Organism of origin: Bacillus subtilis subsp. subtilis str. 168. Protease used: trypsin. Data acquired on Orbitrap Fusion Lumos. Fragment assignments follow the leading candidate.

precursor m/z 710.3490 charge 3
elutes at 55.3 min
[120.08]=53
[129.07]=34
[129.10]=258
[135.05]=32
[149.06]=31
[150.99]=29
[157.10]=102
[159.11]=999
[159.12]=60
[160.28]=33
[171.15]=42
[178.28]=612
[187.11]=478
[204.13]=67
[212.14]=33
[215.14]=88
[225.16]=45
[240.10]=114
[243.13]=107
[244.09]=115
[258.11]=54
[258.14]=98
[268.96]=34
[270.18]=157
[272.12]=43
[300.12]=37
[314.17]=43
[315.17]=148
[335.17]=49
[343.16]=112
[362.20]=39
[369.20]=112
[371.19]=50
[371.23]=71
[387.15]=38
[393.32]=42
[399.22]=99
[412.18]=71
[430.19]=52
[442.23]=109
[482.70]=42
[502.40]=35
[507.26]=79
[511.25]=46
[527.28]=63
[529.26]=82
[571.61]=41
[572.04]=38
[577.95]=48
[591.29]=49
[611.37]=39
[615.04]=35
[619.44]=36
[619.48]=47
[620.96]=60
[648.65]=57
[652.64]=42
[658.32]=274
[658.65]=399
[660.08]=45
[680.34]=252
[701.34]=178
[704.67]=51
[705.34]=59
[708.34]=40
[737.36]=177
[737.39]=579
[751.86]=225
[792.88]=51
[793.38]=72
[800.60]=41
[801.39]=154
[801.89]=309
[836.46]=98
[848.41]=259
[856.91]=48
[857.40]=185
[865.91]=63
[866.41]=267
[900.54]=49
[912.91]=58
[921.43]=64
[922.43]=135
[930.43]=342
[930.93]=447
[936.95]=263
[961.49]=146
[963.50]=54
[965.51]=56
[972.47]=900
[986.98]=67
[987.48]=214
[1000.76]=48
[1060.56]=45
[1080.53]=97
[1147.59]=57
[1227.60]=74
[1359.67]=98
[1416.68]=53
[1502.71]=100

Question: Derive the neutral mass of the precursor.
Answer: Using (m/z − 1.00728) × 3, the mass is 2128.025 Da.

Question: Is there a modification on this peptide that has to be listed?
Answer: The answer is no.

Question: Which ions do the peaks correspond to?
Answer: y2 +GK (204.13), y3 +M (335.17), y5 +TA (507.26), y7 +GH (701.34), y8 +F (848.41), y9 +I (961.49), y10 +V (1060.56), y11 +S (1147.59), y13 +PD (1359.67), y13 2+ (680.34), y14 2+ +N (737.36), y15 2+ +E (801.89), y16 2+ +Q (865.91), y17 2+ +E (930.43), y18 2+ +I (986.98), y18 3+ (658.32), b2 +GV (157.10), b3 +I (270.18), b4 +E (399.22), b5 +Q (527.28), y2-NH3 (187.11), y15-H2O 2+ (792.88), y15-NH3 2+ (793.38), y16-H2O 2+ (856.91), y16-NH3 2+ (857.40), y17-H2O 2+ (921.43), a2 (129.10), a4 (371.23), parent-NH3 3+ (704.67), int. PDS (300.12), int. IEQ (371.19), int. EQE (387.15), imm(F) (120.08), y18 3+ iso1 (658.65), y17 2+ iso1 (930.93)

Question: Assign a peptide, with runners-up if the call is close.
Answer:
* GVIEQENPDSVIFGHTAMGK, 0.99